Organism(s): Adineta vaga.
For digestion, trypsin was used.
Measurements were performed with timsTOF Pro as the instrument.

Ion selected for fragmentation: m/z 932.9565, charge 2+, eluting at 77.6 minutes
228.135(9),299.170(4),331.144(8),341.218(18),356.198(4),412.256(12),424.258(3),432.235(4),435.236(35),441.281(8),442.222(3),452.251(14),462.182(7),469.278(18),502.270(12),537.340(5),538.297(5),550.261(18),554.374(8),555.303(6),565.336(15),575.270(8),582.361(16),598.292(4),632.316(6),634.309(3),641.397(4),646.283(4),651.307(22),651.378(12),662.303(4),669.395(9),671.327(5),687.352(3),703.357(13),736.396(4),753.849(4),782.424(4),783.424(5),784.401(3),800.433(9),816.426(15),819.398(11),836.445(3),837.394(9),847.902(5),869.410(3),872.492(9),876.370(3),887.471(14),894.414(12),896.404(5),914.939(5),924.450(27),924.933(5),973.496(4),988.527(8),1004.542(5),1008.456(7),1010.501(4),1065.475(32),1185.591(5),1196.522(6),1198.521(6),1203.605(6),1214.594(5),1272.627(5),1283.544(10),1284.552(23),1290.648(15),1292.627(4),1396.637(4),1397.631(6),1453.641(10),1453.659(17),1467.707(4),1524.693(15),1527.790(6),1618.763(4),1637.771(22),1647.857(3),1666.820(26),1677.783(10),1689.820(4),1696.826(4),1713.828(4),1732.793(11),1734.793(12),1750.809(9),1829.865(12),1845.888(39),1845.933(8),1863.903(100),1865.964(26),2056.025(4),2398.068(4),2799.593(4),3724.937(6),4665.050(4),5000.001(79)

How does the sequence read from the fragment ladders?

The precursor is at m/z 932.9565, its charge is 2+, and its neutral mass is 1863.898 Da.

y series | from C-terminus | start H2O + H+ (19.018):
y? 435.236: +416.218 = an open gap
y? 550.261: +115.025 = D
y? 651.307: +101.046 = T
y? 837.394: +186.087 = W
y? 894.414: +57.020 = G
y? 1008.456: +114.042 = N
y? 1065.475: +57.019 = G
y? 1196.522: +131.047 = M
y? 1283.544: +87.022 = S
y? 1396.637: +113.093 = L/I
y? 1453.659: +57.022 = G
y? 1524.693: +71.034 = A
y? 1637.771: +113.078 = L/I
What is left from the last y ion to MH+: 227.13 = a gap that could be A + R, or L/I + N, or Q + V

b series (read from the N-terminus; start 1.007, a proton):
b2 228.135: +227.128 = a gap that could be A + R, or L/I + N, or Q + V
b3 341.218: +113.083 = L/I
b4 412.256: +71.038 = A
b5 469.278: +57.022 = G
b6 582.361: +113.083 = L/I
b7 669.395: +87.034 = S
b8 800.433: +131.038 = M
b? 1214.594: +414.161 = an open gap

Partial sequence: [gap 227.128]LAGLSMGNGWTD[gap 416.218]. Leu and Ile weigh the same, so both are written L.

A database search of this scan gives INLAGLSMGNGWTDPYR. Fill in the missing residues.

227.128 = IN (calculated 227.127)
416.218 = PYR (calculated 416.217)
The whole peptide comes to 1863.894 Da, against 1863.898 measured.

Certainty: confident, 99%
Marked peaks:
m/z 228.135: b2
m/z 299.170: internal NLA
m/z 341.218: b3
m/z 412.256: b4
m/z 435.236: y3
m/z 441.281: a5
m/z 452.251: b5-NH3
m/z 469.278: b5
m/z 550.261: y4
m/z 565.336: b6-NH3
m/z 582.361: b6
m/z 641.397: a7
m/z 651.307: y5
m/z 651.378: b7-H2O
m/z 669.395: b7
m/z 753.849: y14-H2O 2+
m/z 782.424: b8-H2O
m/z 800.433: b8
m/z 819.398: y15 2+
m/z 837.394: y6
m/z 894.414: y7
m/z 924.450: precursor-NH3 2+
m/z 1008.456: y8
m/z 1010.501: b11-H2O
m/z 1065.475: y9
m/z 1196.522: y10
m/z 1214.594: b12
m/z 1283.544: y11
m/z 1396.637: y12
m/z 1453.659: y13
m/z 1524.693: y14
m/z 1637.771: y15
m/z 1734.793: y16-NH3
Apparently also in the isolation window: AVC(cam)MLSDTTAIAEAWAR [z=2] - b3 331.144, y3 432.235, b4 462.182, b5 575.270, y5 632.316, b6 662.303, y6 703.357, y8 887.471, y9 988.527